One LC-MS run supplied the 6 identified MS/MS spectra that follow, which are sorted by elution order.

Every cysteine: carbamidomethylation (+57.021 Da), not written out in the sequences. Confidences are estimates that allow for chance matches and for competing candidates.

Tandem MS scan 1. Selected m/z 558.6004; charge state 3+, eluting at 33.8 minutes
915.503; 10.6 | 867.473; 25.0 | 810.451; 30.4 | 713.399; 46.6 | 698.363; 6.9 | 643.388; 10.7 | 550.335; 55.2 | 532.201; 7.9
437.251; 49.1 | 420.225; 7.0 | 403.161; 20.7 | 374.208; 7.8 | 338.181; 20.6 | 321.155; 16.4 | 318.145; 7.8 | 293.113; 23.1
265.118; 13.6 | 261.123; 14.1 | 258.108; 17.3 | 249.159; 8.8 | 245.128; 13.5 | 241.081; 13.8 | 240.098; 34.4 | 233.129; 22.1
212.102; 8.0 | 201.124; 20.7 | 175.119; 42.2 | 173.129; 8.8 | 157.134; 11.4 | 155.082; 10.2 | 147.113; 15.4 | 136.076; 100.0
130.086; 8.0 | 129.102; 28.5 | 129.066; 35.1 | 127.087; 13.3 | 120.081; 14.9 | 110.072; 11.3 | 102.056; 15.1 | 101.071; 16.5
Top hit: EQYEEQGPYIVYR, confident, 99%
Elemental formula: C76H108N18O25
Error: +3.6 ppm
Neutral mass: 1672.779 Da
What each peak is:
101.071  imm Q
102.056  a1
127.087  int GP-CO
136.076  imm Y
155.082  int GP
175.119  y1
233.129  int PY-CO
240.098  b2-H2O
241.081  b2-NH3
258.108  b2
261.123  int PY
265.118  int YE-CO
293.113  int YE
318.145  int GPY
321.155  y2-NH3
338.181  y2
374.208  int PYI
403.161  b3-H2O
420.225  y3-NH3
437.251  y3
532.201  b4-H2O
550.335  y4
713.399  y5
810.451  y6
867.473  y7

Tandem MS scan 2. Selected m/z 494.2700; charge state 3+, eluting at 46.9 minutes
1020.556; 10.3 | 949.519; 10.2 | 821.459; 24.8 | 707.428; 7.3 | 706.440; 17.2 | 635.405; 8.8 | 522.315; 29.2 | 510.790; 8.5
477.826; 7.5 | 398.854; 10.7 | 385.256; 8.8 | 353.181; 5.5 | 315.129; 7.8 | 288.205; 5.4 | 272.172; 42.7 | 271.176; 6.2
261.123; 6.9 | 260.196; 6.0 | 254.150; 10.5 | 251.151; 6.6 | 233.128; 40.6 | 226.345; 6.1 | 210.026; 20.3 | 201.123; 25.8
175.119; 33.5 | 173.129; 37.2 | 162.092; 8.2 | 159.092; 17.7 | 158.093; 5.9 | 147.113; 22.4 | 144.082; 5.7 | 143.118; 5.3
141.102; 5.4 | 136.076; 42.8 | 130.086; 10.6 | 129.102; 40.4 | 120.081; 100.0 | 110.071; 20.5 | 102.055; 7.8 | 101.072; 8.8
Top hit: (ac)-AFSIAQDALHIPR, confident, 99%
Elemental formula: C67H105N19O19
Error: +3.2 ppm
Neutral mass: 1479.788 Da
What each peak is:
101.072  imm Q
110.071  imm H
120.081  imm F
158.093  y1-NH3
173.129  int SI-CO
175.119  y1
201.123  int SI
233.128  a2
251.151  int LH
261.123  b2
272.172  y2
315.129  int AQD
385.256  y3
522.315  y4
635.405  y5
706.440  y6
821.459  y7
949.519  y8
1020.556  y9

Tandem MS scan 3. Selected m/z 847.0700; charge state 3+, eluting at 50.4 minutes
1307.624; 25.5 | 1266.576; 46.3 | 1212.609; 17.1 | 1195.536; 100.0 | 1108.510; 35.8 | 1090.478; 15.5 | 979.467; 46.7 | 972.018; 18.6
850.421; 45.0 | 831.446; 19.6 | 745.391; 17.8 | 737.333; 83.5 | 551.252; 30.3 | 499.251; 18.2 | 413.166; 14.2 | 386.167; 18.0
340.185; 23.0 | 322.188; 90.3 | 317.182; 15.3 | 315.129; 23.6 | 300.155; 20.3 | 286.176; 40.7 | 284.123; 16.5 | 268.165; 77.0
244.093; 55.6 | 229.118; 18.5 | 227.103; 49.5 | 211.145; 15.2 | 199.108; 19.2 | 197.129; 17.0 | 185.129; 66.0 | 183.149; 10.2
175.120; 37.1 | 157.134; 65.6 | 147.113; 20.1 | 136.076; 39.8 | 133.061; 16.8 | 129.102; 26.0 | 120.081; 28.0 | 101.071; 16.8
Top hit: (ac)-TTSEEKKALDQASEEIWNDFR, probable, 90%
Elemental formula: C109H167N29O41
Error: +0.3 ppm
Neutral mass: 2538.188 Da
What each peak is:
101.071  imm Q
120.081  imm F
157.134  int AL-CO
175.120  y1
185.129  int AL
227.103  b2-H2O
229.118  int LD
244.093  int DQ
300.155  int ALD
315.129  int DQA
322.188  y2
551.252  y4
737.333  y5
850.421  y6
979.467  y7
1090.478  y8-H2O
1108.510  y8
1195.536  y9
1266.576  y10

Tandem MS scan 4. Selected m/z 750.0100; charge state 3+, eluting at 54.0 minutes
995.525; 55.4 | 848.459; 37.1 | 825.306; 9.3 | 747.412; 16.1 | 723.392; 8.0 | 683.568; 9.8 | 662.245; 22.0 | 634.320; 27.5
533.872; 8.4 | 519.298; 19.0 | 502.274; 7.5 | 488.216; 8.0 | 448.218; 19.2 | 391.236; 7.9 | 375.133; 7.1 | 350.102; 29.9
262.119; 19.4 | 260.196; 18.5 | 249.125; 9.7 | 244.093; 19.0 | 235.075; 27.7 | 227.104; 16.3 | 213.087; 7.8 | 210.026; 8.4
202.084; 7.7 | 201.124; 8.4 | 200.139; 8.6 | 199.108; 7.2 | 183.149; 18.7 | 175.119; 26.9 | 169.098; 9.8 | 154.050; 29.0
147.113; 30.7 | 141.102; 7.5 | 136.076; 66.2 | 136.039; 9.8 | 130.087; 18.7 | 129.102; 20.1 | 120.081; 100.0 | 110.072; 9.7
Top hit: SM(ox)DPASGYSNNIFTIDQMLK, probable, 90%
Elemental formula: C96H150N24O34S2
Error: -4.7 ppm
Neutral mass: 2247.008 Da
What each peak is:
120.081  imm F
129.102  y1-H2O
130.087  y1-NH3
136.076  imm Y
141.102  int PA-CO
147.113  y1
169.098  int PA
202.084  int SN
213.087  int DP
235.075  b2
244.093  int DQ
249.125  int FT
260.196  y2
350.102  b3
375.133  int DQM
391.236  y3
488.216  int IDQM
502.274  y4-NH3
519.298  y4
634.320  y5
662.245  b7
747.412  y6
825.306  b8
848.459  y7
995.525  y8

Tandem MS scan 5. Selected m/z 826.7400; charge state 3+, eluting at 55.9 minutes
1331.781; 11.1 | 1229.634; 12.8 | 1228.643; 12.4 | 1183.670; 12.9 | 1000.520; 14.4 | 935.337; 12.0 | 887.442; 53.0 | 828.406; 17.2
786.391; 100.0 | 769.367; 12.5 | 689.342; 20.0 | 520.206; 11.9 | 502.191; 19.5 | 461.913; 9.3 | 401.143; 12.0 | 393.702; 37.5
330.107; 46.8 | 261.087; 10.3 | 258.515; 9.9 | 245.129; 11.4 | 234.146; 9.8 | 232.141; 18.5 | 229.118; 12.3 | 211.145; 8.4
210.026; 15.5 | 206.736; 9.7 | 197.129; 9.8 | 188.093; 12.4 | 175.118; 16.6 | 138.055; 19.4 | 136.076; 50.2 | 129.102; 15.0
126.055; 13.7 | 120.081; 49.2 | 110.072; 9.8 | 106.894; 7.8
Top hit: YNSATEGNDIALVEITPPISCGR via the M+1 peak, probable, 90%
Elemental formula: C105H169N29O38S
Neutral mass: 2477.198 Da (M+1 peak)
What each peak is:
136.076  imm Y
175.118  y1
211.145  int PI
229.118  int DI
232.141  y2
261.087  b2-NH3
393.702  y7++
520.206  b5-NH3
689.342  y6
769.367  y7-NH3
786.391  y7
887.442  y8
935.337  b9-NH3
1000.520  y9
1228.643  y11

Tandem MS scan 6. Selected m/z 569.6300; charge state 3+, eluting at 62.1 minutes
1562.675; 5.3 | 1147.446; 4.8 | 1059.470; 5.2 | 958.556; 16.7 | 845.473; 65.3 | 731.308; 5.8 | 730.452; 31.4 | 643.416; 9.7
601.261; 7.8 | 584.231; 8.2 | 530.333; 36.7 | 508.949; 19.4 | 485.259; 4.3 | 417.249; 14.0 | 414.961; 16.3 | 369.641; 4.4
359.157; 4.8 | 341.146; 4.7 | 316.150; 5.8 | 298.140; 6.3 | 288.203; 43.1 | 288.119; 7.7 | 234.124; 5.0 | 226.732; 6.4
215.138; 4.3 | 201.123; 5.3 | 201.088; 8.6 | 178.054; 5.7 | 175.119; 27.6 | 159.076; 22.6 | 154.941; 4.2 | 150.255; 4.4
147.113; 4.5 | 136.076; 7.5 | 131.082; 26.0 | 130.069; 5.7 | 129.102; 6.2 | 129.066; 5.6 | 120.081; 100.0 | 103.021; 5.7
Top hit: SAEAQNFIDSLIELR via the M+1 peak, probable, 90%
Elemental formula: C74H120N20O26
Neutral mass: 1705.868 Da (M+1 peak)
What each peak is:
120.081  imm F
131.082  a2
159.076  b2
175.119  y1
201.088  int AE
201.123  int SL
288.119  b3
288.203  y2
298.140  int IDS-H2O
316.150  int IDS
341.146  b4-H2O
359.157  b4
417.249  y3
530.333  y4
584.231  b6-NH3
601.261  b6
643.416  y5
730.452  y6
731.308  b7-NH3
845.473  y7
958.556  y8

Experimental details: Species: Homo sapiens. Sample details: material: ejaculated spermatozoa. Digestion protease: trypsin. The peptide ions were fragmented by HCD.